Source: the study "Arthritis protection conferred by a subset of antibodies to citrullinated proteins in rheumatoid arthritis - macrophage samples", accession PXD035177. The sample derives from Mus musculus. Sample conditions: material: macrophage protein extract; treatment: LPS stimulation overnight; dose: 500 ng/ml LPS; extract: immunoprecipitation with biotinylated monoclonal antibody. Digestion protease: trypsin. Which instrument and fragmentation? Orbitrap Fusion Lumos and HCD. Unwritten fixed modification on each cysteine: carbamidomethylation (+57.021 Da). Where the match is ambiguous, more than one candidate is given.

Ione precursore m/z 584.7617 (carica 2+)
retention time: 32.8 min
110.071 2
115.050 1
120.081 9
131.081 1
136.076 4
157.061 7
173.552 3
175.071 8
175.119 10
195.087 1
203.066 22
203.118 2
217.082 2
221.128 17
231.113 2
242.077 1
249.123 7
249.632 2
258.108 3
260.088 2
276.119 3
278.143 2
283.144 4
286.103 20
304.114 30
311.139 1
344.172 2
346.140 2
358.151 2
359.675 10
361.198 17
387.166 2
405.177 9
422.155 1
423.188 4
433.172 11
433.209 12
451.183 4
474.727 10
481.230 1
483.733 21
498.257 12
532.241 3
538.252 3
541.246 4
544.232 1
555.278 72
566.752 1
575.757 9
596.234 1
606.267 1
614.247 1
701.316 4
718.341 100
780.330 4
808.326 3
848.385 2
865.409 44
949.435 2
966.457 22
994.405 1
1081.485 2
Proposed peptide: SDTFYGHWR
Confidence: firm, 99%
Mods: none
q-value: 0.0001
Source protein: Cis-aconitate decarboxylase (Acod1, P54987)
Species: Mus musculus
Precursor neutral mass: 1167.509 Da
Peak annotations:
110.071 2 = H immonium
115.050 1 = none
120.081 9 = F immonium
131.081 1 = none
136.076 4 = Y immonium
157.061 7 = none
173.552 3 = none
175.071 8 = a2
175.119 10 = y1
195.087 1 = GH internal
203.066 22 = b2
203.118 2 = none
217.082 2 = DT internal
221.128 17 = TF-28 internal
231.113 2 = TF-18 internal
242.077 1 = none
249.123 7 = TF internal
249.632 2 = none
258.108 3 = none
260.088 2 = none
276.119 3 = a3
278.143 2 = y4^2+
283.144 4 = FY-28 internal
286.103 20 = b3-18
304.114 30 = b3
311.139 1 = FY internal
344.172 2 = y2-17
346.140 2 = none
358.151 2 = YGH internal
359.675 10 = y5^2+
361.198 17 = y2
387.166 2 = none
405.177 9 = none
422.155 1 = none
423.188 4 = a4
433.172 11 = b4-18
433.209 12 = y6^2+
451.183 4 = b4
474.727 10 = y7-18^2+
481.230 1 = y3-17
483.733 21 = y7^2+
498.257 12 = y3
532.241 3 = y8-18^2+
538.252 3 = y4-17
541.246 4 = y8^2+
544.232 1 = YGHW internal
555.278 72 = y4
566.752 1 = none
575.757 9 = precursor-18^2+
596.234 1 = b5-18
606.267 1 = none
614.247 1 = b5
701.316 4 = y5-17
718.341 100 = y5
780.330 4 = a7
808.326 3 = b7
848.385 2 = y6-17
865.409 44 = y6
949.435 2 = y7-17
966.457 22 = y7
994.405 1 = b8
1081.485 2 = y8